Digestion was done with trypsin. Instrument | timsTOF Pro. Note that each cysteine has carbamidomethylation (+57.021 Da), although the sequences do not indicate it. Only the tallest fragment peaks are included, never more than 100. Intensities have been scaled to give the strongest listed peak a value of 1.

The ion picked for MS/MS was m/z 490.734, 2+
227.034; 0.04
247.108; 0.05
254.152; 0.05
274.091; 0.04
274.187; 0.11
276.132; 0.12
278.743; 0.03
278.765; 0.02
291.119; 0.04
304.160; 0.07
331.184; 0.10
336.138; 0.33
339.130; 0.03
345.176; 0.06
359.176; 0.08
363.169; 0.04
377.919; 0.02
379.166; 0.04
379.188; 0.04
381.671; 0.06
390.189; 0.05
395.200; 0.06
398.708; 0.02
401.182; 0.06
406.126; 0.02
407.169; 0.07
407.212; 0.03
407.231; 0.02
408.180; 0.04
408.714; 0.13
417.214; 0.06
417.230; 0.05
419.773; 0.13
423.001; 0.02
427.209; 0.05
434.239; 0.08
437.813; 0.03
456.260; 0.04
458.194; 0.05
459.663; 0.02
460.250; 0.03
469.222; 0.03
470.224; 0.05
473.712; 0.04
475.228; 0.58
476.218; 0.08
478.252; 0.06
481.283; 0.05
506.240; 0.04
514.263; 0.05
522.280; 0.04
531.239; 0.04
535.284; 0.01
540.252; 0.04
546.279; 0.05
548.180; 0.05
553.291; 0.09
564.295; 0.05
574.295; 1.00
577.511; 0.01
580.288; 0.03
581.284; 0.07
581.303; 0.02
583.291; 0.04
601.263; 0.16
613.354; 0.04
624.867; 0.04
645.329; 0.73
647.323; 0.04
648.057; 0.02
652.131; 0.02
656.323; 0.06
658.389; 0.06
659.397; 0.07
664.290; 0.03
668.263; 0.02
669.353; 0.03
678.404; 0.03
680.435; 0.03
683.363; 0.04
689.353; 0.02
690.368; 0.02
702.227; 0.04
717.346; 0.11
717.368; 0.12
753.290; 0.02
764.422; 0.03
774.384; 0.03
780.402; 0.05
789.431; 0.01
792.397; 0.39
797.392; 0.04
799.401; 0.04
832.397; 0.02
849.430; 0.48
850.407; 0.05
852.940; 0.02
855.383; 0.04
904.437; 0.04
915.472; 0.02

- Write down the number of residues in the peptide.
  9 amino acid residues.

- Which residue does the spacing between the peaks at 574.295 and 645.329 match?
  Peak-to-peak difference 71.034; matches alanine (A), residue mass 71.037.

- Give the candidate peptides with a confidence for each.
  MGFAVGNER
Certainty: 99%
Could also be: none close

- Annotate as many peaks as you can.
  304.16 y(2); 475.23 y(4); 574.30 y(5); 645.33 y(6); 792.40 y(7); 849.43 y(8); 336.14 b(3); 407.17 b(4); 506.24 b(5); 401.18 y(3)-NH3; 458.19 y(4)-NH3; 774.38 y(7)-H2O; 832.40 y(8)-NH3; 276.13 internal GFA

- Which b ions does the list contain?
  b3, b4 and b5.

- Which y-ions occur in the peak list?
  y2, y4, y5, y6, y7 and y8.